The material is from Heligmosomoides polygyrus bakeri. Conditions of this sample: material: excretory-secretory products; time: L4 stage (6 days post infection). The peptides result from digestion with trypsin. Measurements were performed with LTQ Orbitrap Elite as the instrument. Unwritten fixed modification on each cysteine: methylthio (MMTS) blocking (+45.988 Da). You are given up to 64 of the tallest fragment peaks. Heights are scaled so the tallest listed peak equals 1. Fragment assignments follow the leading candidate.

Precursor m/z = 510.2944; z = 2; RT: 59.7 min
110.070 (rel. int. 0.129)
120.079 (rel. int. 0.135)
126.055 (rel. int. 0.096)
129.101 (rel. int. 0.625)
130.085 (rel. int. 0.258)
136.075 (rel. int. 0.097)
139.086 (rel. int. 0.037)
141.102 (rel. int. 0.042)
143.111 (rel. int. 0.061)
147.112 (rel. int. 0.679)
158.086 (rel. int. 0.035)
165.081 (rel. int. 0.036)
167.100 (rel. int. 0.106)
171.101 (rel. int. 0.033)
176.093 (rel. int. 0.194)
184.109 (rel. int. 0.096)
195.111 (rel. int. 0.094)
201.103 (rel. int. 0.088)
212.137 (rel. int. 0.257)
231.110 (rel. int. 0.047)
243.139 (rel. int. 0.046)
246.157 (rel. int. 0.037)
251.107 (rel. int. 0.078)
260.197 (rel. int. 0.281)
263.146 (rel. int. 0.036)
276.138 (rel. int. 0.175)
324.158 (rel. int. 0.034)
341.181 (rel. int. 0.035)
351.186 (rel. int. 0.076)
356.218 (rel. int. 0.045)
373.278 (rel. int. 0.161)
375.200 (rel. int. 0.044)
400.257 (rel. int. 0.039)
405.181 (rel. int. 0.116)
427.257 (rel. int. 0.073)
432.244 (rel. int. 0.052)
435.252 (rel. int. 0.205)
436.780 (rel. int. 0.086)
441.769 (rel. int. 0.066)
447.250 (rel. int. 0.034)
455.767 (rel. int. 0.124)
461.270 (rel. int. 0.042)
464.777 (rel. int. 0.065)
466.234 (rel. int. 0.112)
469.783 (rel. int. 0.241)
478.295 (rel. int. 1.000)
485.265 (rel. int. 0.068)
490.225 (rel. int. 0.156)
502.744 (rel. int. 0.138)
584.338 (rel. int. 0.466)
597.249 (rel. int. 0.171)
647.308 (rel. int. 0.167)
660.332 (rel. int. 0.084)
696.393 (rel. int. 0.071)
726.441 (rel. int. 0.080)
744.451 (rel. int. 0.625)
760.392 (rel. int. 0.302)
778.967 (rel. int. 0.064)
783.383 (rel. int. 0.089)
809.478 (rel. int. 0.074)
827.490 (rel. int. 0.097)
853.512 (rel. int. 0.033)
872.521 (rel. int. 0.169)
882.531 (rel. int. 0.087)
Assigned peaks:
y1 +K	147.112
y2 +L	260.197
y3 +L	373.278
y6 +ELE	744.451
y7++ +K	436.780
b2 +M(+15.99)K	276.138
b3 +E	405.181
b5 +LE	647.308
b5++	324.158
b6 +L	760.392
y1-H2O	129.101
y1-NH3	130.085
y6-H2O	726.441
b3-CH4SO	341.181
b6-CH4SO	696.393
b7-CH4SO	809.478
parent-CH4SO++	478.295
int LEL	356.218
int ELEL	485.265
Assignment: M(+15.99)KELELLK
Probability correct: 99%
PTMs: oxidation on M1 | Theoretical neutral mass: 1018.5733 Da | Error: +1.0 ppm | Explained intensity: 52% | Cleavages seen: 6 of 7 | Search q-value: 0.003 | Precursor neutral mass: 1018.574 Da | Order not shown by the fragments: L4-E5